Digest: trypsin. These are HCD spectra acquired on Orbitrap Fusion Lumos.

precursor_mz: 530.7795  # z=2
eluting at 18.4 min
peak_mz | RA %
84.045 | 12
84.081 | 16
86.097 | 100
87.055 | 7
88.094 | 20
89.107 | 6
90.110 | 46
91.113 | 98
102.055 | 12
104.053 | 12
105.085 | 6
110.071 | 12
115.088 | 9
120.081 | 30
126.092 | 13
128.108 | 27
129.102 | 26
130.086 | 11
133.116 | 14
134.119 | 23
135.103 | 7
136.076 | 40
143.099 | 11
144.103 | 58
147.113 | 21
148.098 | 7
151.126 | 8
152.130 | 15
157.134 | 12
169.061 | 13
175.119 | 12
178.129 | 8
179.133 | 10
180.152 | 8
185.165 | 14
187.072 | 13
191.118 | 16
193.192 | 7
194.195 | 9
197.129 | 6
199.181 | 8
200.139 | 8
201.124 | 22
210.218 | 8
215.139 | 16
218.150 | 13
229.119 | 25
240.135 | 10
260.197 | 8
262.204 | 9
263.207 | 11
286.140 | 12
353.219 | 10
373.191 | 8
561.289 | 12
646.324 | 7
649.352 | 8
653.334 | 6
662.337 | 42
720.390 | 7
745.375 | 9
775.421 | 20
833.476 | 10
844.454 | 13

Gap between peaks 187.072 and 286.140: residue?
The gap is 99.068, which matches valine (V), residue mass 99.068.

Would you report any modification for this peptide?
The answer is no.

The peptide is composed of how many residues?
A total of 10 residues.

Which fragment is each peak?
mz,ion
147.113,y1
218.150,y2
561.289,y5
662.337,y6
775.421,y7
187.072,b2
286.140,b3
129.102,y1-H2O
130.086,y1-NH3
200.139,y2-H2O
201.124,y2-NH3
169.061,b2-H2O
102.055,a1
84.045,immonium E-H2O
84.081,immonium K-NH3
86.097,immonium L/I

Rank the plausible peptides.
EGVITVDEAK
Confidence: 99%